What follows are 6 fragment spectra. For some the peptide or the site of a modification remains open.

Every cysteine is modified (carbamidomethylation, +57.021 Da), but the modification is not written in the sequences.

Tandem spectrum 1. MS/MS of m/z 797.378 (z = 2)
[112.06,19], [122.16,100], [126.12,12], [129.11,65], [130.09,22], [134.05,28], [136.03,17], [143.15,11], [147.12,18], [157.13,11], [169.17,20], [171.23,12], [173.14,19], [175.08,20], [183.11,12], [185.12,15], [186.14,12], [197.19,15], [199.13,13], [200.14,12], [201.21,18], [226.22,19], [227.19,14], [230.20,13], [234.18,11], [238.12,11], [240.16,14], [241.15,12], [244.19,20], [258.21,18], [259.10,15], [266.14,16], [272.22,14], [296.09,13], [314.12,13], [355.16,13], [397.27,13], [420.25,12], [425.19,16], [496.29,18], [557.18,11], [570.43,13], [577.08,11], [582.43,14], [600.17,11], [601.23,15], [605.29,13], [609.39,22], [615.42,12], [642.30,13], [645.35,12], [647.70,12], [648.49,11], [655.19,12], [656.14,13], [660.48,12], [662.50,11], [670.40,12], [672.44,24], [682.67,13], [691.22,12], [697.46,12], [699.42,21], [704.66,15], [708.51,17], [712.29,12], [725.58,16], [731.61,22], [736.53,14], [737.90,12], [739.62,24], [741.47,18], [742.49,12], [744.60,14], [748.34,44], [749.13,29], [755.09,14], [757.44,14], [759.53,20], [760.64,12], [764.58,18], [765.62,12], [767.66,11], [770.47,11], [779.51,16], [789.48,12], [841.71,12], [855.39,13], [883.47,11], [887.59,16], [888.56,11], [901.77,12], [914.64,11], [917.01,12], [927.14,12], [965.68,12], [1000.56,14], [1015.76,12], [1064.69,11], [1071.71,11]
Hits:
1) VTSHAIVKEVTQS(ph)D [likely]
2) VTSHAIVKEVT(ph)QSD [long shot]
The peaks do not settle the modification site.
Identified fragments under the best match:
134.05,y1+
173.14,a2+
183.11,b2-H2O+
201.21,b2+
397.27,a4+
425.19,b4+
496.29,b5+
609.39,b6+
708.51,b7+
748.34,prec-H3PO4++
887.59,y8-H3PO4+
888.56,y8-H3PO4+ isotope
965.68,b9+
1000.56,y9-H3PO4+
1064.69,b10+
1071.71,y10-H3PO4+

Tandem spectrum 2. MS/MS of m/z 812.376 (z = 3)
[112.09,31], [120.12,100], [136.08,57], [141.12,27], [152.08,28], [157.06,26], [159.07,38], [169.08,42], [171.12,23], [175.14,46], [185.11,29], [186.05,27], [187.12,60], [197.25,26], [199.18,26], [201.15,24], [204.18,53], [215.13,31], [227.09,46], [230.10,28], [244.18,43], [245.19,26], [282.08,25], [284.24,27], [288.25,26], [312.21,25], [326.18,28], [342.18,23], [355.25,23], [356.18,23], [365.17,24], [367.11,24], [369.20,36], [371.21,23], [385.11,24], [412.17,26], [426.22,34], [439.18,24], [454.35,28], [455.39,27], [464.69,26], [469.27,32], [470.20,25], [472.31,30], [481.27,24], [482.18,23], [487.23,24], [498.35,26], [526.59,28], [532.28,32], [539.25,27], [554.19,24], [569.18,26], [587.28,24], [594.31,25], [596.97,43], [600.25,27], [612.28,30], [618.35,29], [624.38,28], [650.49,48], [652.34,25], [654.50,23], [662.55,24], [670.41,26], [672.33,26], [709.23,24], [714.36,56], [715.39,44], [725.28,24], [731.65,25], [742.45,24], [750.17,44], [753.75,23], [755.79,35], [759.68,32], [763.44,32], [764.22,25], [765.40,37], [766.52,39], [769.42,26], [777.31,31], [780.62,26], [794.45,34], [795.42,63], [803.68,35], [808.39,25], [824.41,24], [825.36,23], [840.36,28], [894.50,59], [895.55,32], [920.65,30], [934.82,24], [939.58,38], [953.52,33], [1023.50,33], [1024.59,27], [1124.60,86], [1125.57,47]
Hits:
1) SVNES(ph)LNNLFITEEDYQALR [very likely]
2) S(ph)VNESLNNLFITEEDYQALR [long shot]
The peaks do not settle the modification site.
Identified fragments under the best match:
120.12,F immonium
136.08,Y immonium
159.07,a2+
169.08,b2-H2O+
175.14,y1+
187.12,b2+
244.18,y4++
288.25,y2+
412.17,b4-H2O+
469.27,y4-H2O+
487.23,y4+
569.18,a5+
600.25,b10++
612.28,b6-H3PO4+
650.49,y5+
765.40,y6+
824.41,b7+
840.36,b8-H3PO4+
894.50,y7+
895.55,y7+ isotope
953.52,b9-H3PO4+
1023.50,y8+
1124.60,y9+
1125.57,y9+ isotope

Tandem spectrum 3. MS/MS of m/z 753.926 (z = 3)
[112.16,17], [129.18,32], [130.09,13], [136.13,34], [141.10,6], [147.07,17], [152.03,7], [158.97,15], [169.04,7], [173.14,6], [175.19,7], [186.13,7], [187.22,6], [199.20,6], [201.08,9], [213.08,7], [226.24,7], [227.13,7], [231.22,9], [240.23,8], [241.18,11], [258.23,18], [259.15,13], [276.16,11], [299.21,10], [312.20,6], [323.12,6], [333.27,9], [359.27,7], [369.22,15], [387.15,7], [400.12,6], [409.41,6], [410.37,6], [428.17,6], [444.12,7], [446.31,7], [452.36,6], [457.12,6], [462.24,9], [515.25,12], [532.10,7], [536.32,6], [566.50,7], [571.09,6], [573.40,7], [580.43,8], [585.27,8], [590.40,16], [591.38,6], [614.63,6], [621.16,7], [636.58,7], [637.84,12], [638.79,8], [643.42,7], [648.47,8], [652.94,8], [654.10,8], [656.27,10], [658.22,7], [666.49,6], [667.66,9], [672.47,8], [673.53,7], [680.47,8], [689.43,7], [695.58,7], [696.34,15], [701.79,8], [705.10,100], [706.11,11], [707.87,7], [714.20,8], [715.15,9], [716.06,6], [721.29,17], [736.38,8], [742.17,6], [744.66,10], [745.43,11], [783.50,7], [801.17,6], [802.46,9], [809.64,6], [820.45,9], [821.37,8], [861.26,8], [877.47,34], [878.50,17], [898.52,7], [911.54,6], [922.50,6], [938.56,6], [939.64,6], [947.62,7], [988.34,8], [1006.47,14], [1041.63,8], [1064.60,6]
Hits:
1) TGVTSTS(ph)DS(ph)EEEGDDQEGEK [long shot]
2) TGVTST(ph)S(ph)DSEEEGDDQEGEK [long shot]
3) TGVTST(ph)SDS(ph)EEEGDDQEGEK [long shot]
4) TGVTS(ph)TS(ph)DSEEEGDDQEGEK [long shot]
The peaks do not settle the modification site.
Identified fragments under the best match:
129.18,y1-H2O+
141.10,b2-H2O+
147.07,y1+
158.97,b2+
258.23,b3+
276.16,y2+
333.27,y3+
359.27,b4+
446.31,b5+
462.24,y4+
590.40,y5+
591.38,y5+ isotope
696.34,b7-H2O+
705.10,y6+
706.11,y6+ isotope
714.20,b7+
820.45,y7+
877.47,y8+
878.50,y8+ isotope
1006.47,y9+

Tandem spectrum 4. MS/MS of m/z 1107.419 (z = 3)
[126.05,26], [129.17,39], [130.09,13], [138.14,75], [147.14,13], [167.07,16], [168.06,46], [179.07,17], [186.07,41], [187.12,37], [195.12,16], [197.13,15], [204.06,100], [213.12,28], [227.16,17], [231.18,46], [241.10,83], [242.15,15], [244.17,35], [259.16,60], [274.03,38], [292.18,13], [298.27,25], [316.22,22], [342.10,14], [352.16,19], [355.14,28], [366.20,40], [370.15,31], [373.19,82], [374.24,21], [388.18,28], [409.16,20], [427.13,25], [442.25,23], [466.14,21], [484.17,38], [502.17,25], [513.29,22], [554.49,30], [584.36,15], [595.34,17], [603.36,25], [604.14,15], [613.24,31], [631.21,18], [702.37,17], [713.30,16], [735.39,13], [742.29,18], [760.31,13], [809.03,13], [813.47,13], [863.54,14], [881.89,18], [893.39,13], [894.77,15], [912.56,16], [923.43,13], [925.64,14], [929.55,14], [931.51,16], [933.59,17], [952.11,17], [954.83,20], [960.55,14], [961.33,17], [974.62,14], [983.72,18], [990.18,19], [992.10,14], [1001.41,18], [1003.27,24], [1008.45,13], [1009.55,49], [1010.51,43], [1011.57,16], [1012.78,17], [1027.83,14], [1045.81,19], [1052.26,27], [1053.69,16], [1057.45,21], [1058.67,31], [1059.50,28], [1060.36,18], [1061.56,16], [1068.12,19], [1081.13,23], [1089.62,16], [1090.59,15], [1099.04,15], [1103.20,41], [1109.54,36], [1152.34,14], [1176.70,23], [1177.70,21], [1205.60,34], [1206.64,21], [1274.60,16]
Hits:
1) EEEGGEEEEAEGGEEETKS(ph)PPAEEAAS(ph)PEK [very likely]
2) EEEGGEEEEAEGGEEET(ph)KSPPAEEAAS(ph)PEK [long shot]
The peaks do not settle the modification site.
Identified fragments under the best match:
129.17,y1-H2O+
147.14,y1+
231.18,a2+
241.10,b2-H2O+
259.16,b2+
370.15,b3-H2O+
373.19,y3+
374.24,y3+ isotope
388.18,b3+
427.13,b4-H2O+
442.25,y4-H3PO4+
484.17,b5-H2O+
502.17,b5+
513.29,y5-H3PO4+
584.36,y6-H3PO4+
603.36,y11++ or a6+
613.24,b6-H2O+
631.21,b6+
713.30,y7-H3PO4+
742.29,b7-H2O+
760.31,b7+
923.43,y8-NH3+
1009.55,b19-H3PO4++
1052.26,y19++
1058.67,b19++
1089.62,b10+
1103.20,y21-H3PO4++
1152.34,y21++
1205.60,y11+
1274.60,y12-H3PO4+

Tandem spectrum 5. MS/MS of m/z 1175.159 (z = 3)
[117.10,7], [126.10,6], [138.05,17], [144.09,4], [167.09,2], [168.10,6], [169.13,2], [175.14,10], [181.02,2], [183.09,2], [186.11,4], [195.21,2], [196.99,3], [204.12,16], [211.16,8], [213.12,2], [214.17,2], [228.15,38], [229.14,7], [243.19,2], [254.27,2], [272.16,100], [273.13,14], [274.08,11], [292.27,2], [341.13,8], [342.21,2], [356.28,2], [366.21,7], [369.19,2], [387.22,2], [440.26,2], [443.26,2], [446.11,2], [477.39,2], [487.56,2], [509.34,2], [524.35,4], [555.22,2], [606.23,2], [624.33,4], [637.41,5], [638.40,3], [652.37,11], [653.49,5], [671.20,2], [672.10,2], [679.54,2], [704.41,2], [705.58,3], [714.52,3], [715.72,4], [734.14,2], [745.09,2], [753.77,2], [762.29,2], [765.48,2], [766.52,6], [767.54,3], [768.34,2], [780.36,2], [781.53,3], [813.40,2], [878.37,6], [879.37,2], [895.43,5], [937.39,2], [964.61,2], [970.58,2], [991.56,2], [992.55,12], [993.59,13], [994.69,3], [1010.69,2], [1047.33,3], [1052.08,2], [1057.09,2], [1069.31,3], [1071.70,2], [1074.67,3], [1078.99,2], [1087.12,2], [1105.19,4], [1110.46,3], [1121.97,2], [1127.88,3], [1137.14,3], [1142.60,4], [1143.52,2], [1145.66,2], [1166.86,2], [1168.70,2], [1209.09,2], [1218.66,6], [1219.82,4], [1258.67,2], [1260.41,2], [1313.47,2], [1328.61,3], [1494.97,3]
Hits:
1) VQIPVSRPDPEPVS(ph)DNEEDS(ph)YDEEIHDPR [very likely]
2) VQIPVSRPDPEPVSDNEEDS(ph)Y(ph)DEEIHDPR [long shot]
3) VQIPVSRPDPEPVS(ph)DNEEDSY(ph)DEEIHDPR [long shot]
The peaks do not settle the modification site.
Identified fragments under the best match:
175.14,y1+
211.16,b2-NH3+
228.15,b2+
272.16,y2+
341.13,b3+
369.19,y3-H2O+
524.35,y4+
624.33,b6+
637.41,y5+
679.54,y11-H3PO4++
766.52,y6+
767.54,y6+ isotope
878.37,y7-NH3+
879.37,y7-NH3+ isotope
895.43,y7+
992.55,b9+
1218.66,b11+
1219.82,b11+ isotope

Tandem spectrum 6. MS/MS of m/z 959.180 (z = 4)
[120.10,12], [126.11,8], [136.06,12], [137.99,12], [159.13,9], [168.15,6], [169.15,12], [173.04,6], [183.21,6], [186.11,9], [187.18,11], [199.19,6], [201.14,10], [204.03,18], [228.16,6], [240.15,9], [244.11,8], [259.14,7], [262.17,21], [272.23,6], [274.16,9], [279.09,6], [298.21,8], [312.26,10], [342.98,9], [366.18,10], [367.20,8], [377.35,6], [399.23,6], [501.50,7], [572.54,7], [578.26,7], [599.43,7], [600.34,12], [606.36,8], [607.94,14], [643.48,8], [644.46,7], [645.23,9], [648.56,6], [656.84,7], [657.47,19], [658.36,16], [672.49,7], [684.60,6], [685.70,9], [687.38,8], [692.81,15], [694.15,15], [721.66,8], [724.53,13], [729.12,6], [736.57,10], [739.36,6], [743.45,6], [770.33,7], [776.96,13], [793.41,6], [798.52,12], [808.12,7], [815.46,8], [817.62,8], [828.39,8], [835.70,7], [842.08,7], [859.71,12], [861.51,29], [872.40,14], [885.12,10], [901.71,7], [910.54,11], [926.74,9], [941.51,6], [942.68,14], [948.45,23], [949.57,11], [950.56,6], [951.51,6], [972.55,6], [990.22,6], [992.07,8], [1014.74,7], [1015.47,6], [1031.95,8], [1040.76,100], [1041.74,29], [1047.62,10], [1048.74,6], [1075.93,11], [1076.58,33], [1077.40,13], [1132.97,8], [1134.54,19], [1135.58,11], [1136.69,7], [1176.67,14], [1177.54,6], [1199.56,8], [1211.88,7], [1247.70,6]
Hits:
1) ADS(ph)PHVSGS(ph)EADVASLAPVDSSFSLLSVSHALYDSR [long shot]
2) ADSPHVS(ph)GS(ph)EADVASLAPVDSSFSLLSVSHALYDSR [long shot]
3) ADS(ph)PHVS(ph)GSEADVASLAPVDSSFSLLSVSHALYDSR [long shot]
4) ADS(ph)PHVSGSEADVAS(ph)LAPVDSSFSLLSVSHALYDSR [long shot]
The peaks do not settle the modification site.
Identified fragments under the best match:
120.10,F immonium
136.06,Y immonium
159.13,a2+
169.15,b2-H2O+
187.18,b2+
244.11,y2-H2O+
262.17,y2+
657.47,b12++
687.38,b6+
694.15,y19+++
724.53,y13++ or y6+
793.41,b16-H3PO4++
861.51,y7+
885.12,y16++
926.74,b18++ or b19-H3PO4++
942.68,y17++
948.45,y8+
949.57,y8+ isotope
992.07,y18++
1040.76,y19++
1047.62,y9+
1048.74,y9+ isotope
1075.93,y20++
1134.54,y10+
1135.58,y10+ isotope
1211.88,y23++
1247.70,y11+

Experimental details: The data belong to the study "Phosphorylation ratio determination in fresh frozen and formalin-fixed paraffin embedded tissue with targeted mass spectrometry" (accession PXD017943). Derived from Homo sapiens. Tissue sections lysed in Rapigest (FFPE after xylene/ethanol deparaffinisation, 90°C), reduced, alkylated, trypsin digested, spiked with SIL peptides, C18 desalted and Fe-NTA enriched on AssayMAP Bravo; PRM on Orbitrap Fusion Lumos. Mass spectrometer used: Orbitrap Fusion Lumos. Expect fragment mass errors of up to 0.5 m/z.